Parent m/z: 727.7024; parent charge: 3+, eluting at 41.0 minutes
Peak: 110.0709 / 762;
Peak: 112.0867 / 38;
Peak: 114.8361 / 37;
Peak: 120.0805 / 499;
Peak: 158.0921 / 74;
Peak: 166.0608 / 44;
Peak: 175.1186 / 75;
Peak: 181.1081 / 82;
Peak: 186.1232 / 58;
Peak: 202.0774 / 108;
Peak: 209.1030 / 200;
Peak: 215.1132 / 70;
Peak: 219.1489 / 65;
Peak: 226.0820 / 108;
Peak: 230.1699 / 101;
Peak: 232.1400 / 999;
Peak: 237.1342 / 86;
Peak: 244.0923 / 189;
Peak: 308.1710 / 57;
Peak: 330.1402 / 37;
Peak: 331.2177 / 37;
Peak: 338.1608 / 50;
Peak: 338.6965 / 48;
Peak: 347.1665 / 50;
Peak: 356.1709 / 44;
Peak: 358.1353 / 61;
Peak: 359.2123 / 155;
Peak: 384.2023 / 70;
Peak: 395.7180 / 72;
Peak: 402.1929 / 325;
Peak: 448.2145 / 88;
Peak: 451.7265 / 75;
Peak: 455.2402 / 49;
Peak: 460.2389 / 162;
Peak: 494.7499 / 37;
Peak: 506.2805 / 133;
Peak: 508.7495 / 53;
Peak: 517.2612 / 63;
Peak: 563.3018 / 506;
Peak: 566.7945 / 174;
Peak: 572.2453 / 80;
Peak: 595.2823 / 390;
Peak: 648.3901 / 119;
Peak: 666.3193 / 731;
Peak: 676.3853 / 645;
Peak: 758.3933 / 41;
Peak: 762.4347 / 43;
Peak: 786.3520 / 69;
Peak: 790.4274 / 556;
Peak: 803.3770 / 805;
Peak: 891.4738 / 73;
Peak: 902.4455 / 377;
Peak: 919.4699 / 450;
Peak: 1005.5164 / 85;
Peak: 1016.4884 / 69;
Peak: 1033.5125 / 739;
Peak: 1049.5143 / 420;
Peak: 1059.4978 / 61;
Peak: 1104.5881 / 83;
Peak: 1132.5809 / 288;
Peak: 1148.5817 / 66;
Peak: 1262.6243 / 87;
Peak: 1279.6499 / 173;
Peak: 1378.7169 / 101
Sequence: [TMT6plex]-EFGLNENVFVHAFTDGR
Confidence: confident, 99%
Alternative assignments: nothing close
Molecular formula: C96[13C]4H146N25[15N]O29; Calculated monoisotopic mass: 2180.0854 Da; Precursor error: +0.0 ppm; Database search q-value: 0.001; Observed mass: 2180.085 Da
Fragment ions: 175.12 = y1 | 232.14 = y2 | 347.17 = y3 | 448.21 = y4 | 595.28 = y5 | 666.32 = y6 | 803.38 = y7 | 402.19 = y7^2 | 902.45 = y8 | 451.73 = y8^2 | 1049.51 = y9 | 1148.58 = y10 | 1262.62 = y11 | 359.21 = b1 | 506.28 = b2 | 563.30 = b3 | 676.39 = b4 | 790.43 = b5 | 919.47 = b6 | 1033.51 = b7 | 1132.58 = b8 | 1279.65 = b9 | 1378.72 = b10 | 758.39 = b11^2 | 158.09 = y1-NH3 | 215.11 = y2-NH3 | 330.14 = y3-NH3 | 786.35 = y7-NH3 | 1016.49 = b7-NH3 | 331.22 = a1 | 648.39 = a4 | 762.43 = a5 | 891.47 = a6 | 1005.52 = a7 | 1104.59 = a8 | 181.11 = internal HA-CO | 209.10 = internal HA | 226.08 = internal NE-H2O | 237.13 = internal VH | 244.09 = internal NE | 308.17 = internal VHA | 356.17 = internal HAF | 358.14 = internal NEN | 384.20 = internal FVH | 455.24 = internal FVHA | 110.07 = imm. H | 112.09 = imm. R-NH3 | 120.08 = imm. F | 230.17 = cleaved tag

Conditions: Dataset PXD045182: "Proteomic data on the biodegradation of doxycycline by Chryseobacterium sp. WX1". The sample was prepared from Chryseobacterium sp. P567. Enzymatic digestion was performed using trypsin. Spectra were acquired by HCD fragmentation; the instrument was Orbitrap Exploris 480.